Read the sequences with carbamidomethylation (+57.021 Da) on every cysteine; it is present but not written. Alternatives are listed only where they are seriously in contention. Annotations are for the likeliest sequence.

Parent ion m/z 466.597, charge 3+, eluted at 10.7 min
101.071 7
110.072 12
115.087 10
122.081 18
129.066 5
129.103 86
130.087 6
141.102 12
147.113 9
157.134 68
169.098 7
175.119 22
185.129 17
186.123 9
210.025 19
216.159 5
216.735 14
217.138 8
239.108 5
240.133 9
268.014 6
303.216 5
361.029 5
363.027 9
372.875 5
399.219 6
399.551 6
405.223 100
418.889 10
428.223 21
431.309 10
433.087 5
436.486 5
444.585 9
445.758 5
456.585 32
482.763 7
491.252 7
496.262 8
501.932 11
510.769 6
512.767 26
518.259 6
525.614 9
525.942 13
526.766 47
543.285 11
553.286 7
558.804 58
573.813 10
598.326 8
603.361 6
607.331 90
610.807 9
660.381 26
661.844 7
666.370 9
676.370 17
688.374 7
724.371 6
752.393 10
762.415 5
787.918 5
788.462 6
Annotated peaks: 147.11 = y1+ +K, 762.42 = y7+, 445.76 = y8++ +K, 558.80 = y10++ +PE, 372.88 = y10+++, 607.33 = y11++ +P, 405.22 = y11+++, 185.13 = b2+ +AL, 129.10 = y1-H2O+, 130.09 = y1-NH3+, 598.33 = y11-H2O++, 573.81 = b11-H2O++, 157.13 = a2+, 101.07 = imm. Q
Top hit: ALPPEKKQNTGSK
Conf.: probable, 90%
Mods: none
Intensity explained: 46%
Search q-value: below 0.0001

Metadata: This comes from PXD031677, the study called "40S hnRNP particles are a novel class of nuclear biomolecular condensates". The sample was sourced from Homo sapiens. The proteins were cleaved with trypsin.